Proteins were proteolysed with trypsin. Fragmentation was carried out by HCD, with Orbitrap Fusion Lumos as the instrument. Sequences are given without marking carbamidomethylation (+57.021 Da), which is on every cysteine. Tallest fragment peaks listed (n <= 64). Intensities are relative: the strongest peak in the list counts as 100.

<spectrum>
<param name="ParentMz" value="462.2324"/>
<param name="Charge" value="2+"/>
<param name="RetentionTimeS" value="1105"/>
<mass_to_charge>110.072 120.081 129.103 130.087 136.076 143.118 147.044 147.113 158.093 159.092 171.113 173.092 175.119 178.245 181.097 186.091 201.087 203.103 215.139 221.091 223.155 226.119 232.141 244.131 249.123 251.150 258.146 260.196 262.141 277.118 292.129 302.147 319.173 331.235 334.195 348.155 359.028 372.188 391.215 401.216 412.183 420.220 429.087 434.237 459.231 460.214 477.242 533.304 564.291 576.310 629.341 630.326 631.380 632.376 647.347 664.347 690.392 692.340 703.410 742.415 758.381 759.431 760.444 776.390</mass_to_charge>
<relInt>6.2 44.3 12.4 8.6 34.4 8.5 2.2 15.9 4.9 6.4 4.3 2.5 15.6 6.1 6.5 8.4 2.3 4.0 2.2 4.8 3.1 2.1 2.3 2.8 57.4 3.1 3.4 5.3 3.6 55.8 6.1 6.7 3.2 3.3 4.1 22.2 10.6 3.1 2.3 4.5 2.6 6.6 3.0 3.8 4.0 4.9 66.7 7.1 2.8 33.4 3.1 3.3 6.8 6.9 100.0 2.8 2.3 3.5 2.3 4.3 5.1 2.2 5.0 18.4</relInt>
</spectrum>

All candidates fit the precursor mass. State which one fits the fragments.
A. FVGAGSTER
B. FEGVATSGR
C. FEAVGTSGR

C, which is FEAVGTSGR.

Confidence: 0.99
Annotated peaks:
120.081 imm F
143.118 AV-CO internal
158.093 y1-NH3
171.113 AV internal
173.092 EA-CO internal
175.119 y1
201.087 EA internal
232.141 y2
249.123 a2
258.146 VGT internal
277.118 b2
302.147 y3-NH3
319.173 y3
348.155 b3
420.220 y4
459.231 y5-H2O
460.214 y5-NH3
477.242 y5
576.310 y6
629.341 y7-H2O
630.326 y7-NH3
647.347 y7
758.381 y8-H2O
776.390 y8